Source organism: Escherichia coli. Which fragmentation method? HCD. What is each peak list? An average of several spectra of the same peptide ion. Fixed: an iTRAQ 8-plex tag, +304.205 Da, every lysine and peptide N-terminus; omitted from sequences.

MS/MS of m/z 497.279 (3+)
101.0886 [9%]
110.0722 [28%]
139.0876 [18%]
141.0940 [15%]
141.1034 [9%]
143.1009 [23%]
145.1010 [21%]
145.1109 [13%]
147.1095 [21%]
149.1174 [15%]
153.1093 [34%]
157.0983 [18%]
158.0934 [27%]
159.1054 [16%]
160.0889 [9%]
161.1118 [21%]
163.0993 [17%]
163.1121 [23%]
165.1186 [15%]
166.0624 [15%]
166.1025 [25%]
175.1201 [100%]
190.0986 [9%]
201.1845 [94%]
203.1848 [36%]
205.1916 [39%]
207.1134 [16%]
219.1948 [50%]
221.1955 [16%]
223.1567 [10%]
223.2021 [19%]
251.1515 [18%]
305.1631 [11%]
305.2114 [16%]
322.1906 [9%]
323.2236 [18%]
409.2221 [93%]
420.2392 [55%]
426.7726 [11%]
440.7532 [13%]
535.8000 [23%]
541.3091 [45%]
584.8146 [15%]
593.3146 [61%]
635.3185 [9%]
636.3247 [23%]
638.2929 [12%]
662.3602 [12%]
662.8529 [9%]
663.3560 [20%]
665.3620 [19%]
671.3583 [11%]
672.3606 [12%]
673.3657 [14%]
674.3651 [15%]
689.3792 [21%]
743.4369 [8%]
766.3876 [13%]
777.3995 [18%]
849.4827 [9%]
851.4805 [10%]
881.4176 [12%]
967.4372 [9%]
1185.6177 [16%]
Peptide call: DKNDSFR
Conf.: 99%
Modifications: only the fixed ones; Elemental formula: C50[13C]14H104N18[15N]2O20; Theoretical neutral mass: 1488.8146 Da; Organism: Escherichia coli
Assignments: 175.1201 is y1, 409.2221 is y3, 420.2392 is b1, 541.3091 is b4(2+), 158.0934 is y1-NH3, 535.8000 is y6(2+), 305.2114 is intact tag, 584.8146 is b5(2+), 638.2929 is y5, 305.1631 is y2-NH3, 426.7726 is b2(2+), 322.1906 is y2